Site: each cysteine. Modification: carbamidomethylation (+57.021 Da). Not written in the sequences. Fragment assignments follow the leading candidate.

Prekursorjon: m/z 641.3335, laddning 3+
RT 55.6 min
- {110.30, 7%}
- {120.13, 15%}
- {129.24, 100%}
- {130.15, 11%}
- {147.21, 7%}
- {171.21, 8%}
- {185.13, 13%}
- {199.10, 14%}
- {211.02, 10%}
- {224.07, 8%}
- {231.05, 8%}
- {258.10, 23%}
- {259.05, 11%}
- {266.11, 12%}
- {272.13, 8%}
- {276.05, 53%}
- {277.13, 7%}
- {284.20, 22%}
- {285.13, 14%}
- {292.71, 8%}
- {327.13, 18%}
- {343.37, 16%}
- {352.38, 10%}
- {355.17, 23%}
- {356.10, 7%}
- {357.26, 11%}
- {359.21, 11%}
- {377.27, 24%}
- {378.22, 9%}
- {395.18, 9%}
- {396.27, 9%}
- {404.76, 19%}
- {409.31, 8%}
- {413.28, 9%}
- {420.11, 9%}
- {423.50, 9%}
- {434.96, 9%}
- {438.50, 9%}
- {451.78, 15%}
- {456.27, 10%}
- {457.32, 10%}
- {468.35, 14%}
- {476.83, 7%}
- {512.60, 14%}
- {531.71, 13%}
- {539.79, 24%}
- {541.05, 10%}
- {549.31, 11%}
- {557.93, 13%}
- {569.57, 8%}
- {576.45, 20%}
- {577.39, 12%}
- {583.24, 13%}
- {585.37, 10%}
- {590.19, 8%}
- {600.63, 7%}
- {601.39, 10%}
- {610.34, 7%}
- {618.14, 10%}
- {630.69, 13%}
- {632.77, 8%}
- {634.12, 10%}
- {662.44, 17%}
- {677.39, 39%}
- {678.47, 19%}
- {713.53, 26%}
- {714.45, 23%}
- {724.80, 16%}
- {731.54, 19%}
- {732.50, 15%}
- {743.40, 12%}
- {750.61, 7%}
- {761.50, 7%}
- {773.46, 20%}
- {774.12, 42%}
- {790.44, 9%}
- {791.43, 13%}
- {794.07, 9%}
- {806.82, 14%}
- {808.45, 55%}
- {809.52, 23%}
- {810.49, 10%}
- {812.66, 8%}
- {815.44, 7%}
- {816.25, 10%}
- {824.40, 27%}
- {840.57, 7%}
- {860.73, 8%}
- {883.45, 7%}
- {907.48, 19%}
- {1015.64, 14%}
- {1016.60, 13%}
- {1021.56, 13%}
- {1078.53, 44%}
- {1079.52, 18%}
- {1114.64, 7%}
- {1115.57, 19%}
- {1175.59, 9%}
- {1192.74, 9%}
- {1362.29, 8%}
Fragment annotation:
147.21: y1 +K
284.20: y2 +H
413.28: y3 +E
576.45: y4 +Y
677.39: y5 +T
808.45: y6 +M
404.76: y6^2
907.48: y7 +V
1021.56: y8 +N
1078.53: y9 +G
539.79: y9^2
773.46: y14^2
276.05: b2 +FK
377.27: b3 +T
731.54: b7
1015.64: b10 +IGN
1114.64: b11 +V
557.93: b11^2
129.24: y1-H2O
790.44: y6-H2O
791.43: y6-NH3
359.21: b3-H2O
456.27: b4-H2O
457.32: b4-NH3
601.39: b6-NH3
110.30: imm H
120.13: imm F
378.22: b3 isotope
678.47: y5 isotope
809.52: y6 isotope
1079.52: y9 isotope
Call: FKTPSGIIGNVMTYEHK (99%)
Mods: none
Explained intensity: 45%
Cleavages seen: 12 of 16
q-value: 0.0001
Residues the ladder does not order: F1-K2, P4-I7

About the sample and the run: The specimen is from Methylorubrum extorquens PA1. The study examines how rare-earth elements such as La3+ regulate methanol dehydrogenases and other proteins in the phyllosphere bacterium Methylobacterium extorquens PA1. Proteomes of bacteria recovered from Arabidopsis thaliana leaves (in planta) were compared with those of bacteria grown on plates, and La3+-regulated proteins were identified in defined media. Digestion: trypsin. Run on Orbitrap Fusion, fragmented with HCD. Expect fragment mass errors of up to 0.5 m/z.